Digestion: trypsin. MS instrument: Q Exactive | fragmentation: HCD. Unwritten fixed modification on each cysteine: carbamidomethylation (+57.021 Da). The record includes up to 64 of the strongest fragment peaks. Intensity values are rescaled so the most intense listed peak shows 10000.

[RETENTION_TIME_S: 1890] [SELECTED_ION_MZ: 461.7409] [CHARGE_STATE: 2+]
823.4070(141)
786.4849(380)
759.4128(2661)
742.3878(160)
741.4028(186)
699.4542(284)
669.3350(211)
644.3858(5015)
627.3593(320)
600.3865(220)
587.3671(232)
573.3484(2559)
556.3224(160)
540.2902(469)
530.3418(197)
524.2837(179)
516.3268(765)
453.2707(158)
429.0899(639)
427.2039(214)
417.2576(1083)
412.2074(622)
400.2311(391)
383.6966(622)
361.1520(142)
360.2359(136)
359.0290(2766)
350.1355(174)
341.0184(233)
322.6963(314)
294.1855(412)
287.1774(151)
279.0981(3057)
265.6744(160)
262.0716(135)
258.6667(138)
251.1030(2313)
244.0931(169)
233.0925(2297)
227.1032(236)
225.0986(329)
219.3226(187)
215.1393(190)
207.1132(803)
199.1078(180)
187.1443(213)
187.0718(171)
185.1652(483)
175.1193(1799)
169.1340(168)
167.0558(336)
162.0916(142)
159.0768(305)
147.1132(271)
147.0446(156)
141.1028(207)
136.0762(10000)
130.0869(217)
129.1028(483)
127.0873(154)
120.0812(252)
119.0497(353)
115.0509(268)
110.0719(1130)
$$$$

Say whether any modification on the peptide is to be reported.
Yes, modified as follows: a diglycine remnant of ubiquitin on K6.

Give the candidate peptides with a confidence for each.
YDAGVK[GG]R
ID confidence: confident

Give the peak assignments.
{"136.0762": "Y immonium", "159.0768": "int(DA-CO)", "175.1193": "y_1", "187.0718": "int(DA)", "244.0931": "int(DAG)", "251.1030": "a_2", "279.0981": "b_2", "287.1774": "y_4++", "322.6963": "y_5++", "350.1355": "b_3", "400.2311": "y_2-NH3", "417.2576": "y_2", "516.3268": "y_3", "556.3224": "y_4-NH3", "573.3484": "y_4", "627.3593": "y_5-NH3", "644.3858": "y_5", "741.4028": "y_6-H2O", "742.3878": "y_6-NH3", "759.4128": "y_6"}

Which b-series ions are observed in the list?
b2 and b3.